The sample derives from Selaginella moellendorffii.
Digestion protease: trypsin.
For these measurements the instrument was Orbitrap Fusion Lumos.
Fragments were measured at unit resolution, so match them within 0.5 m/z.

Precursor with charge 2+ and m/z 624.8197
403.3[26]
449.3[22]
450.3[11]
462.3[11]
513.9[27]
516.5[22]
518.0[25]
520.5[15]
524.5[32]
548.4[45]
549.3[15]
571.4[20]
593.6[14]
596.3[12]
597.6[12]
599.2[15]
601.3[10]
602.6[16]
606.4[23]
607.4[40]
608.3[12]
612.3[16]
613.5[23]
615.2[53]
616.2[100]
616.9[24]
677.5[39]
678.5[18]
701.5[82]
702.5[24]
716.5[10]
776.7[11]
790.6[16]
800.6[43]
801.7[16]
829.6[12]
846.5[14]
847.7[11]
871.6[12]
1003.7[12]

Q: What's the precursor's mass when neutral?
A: The calculation (m/z − 1.00728) × 2 returns 1247.625 Da.

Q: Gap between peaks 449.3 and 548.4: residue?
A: The gap amounts to 99.1; the matching residue is valine (V) at residue mass 99.1.

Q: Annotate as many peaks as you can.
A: p-H2O^2 (616.2); y6 (701.5); b5 (548.4); y7 (800.6); y3 (403.3); y9^2 (518.0); y6+i (702.5); y4 (516.5); b4 (449.3); y7+i (801.7); b5+i (549.3); b8 (846.5); y8 (871.6); b6-H2O (601.3)

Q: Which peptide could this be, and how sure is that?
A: VDYAVANLNNR (high)

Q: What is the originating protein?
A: Ribonuclease (SELMODRAFT_165776, D8QXD4), residues 75 to 85 (not unique: other genes encoding it, 1).

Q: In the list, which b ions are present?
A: b4, b5 and b8.